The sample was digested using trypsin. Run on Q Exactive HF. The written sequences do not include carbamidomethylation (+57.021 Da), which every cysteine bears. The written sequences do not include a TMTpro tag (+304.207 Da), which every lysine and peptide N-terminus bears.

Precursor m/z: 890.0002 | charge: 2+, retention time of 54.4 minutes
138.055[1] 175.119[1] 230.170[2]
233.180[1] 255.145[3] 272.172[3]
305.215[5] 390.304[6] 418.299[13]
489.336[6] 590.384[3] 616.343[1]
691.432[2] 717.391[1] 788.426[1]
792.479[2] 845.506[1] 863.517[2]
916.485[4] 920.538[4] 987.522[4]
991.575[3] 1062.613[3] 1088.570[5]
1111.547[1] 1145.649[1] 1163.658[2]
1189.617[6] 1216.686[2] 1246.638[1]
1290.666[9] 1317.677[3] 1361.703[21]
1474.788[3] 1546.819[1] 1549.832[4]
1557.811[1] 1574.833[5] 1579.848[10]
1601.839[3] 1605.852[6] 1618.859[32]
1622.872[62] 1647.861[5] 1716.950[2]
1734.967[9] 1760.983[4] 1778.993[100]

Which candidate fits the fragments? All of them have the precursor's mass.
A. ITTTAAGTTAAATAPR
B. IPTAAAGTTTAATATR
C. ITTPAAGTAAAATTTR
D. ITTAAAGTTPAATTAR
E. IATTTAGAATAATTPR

Candidate E, IATTTAGAATAATTPR. Matched fragment ions of the b and y series: 9 for A, 3 for B, 3 for C, 7 for D and 21 for E.

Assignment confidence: 99%
Fragment matches:
- y1, 175.119
- y2, 272.172
- y6, 616.343
- y7, 717.391
- y8, 788.426
- y10, 916.485
- y11, 987.522
- y12, 1088.570
- y13, 1189.617
- y14, 1290.666
- y15, 1361.703
- b1, 418.299
- b2, 489.336
- b3, 590.384
- b4, 691.432
- b5, 792.479
- b6, 863.517
- b7, 920.538
- b8, 991.575
- b9, 1062.613
- b10, 1163.658
- y2-17, 255.145
- b6-18, 845.506
- b10-18, 1145.649
- b11-18, 1216.686
- a1, 390.304
- precursor, 1778.993
- tag ion, 305.215